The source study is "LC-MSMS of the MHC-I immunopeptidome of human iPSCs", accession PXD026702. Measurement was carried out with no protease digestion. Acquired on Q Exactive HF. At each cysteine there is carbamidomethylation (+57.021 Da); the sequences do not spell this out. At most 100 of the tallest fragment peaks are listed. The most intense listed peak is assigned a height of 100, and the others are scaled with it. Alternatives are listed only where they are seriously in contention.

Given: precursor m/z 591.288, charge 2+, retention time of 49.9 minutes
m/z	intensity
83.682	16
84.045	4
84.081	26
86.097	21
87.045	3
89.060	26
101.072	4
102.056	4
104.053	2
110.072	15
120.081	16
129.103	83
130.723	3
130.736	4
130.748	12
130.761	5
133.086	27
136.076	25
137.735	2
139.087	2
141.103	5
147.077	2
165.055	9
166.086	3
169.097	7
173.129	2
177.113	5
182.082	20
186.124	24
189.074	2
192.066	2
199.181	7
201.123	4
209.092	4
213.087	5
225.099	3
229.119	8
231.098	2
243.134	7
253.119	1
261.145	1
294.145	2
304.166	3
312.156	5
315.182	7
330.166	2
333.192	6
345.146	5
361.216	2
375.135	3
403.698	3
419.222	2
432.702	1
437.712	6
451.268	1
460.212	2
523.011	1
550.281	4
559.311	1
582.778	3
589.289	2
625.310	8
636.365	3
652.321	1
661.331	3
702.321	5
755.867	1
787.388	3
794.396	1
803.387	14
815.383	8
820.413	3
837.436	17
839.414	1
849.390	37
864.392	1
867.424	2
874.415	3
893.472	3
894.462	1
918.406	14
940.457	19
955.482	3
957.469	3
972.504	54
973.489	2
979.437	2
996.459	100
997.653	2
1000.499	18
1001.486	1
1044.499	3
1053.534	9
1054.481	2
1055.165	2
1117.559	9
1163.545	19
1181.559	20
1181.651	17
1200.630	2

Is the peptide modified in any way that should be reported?
None to report.

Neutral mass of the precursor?
The value is 1180.561 Da, the product of (m/z − 1.00728) and 2.

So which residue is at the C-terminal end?
Tyrosine (Y)

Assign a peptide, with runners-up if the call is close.
GKFFRSNYY 0.99

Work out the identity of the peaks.
996.459  y7
972.504  a8
849.390  y6
84.081  K-NH3 immonium
136.076  Y immonium
186.124  b2
182.082  y1
1000.499  b8
837.436  b7
120.081  F immonium
315.182  b3-H2O
169.097  b2-NH3
333.192  b3
702.321  y5
345.146  y2
636.365  b5
582.778  precursor-NH3++
820.413  b7-NH3
419.222  b7++
979.437  y7-NH3

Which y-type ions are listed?
y1, y2, y5, y6 and y7.

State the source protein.
Zinc finger protein 217 (ZNF217, O75362), residues 477 to 485.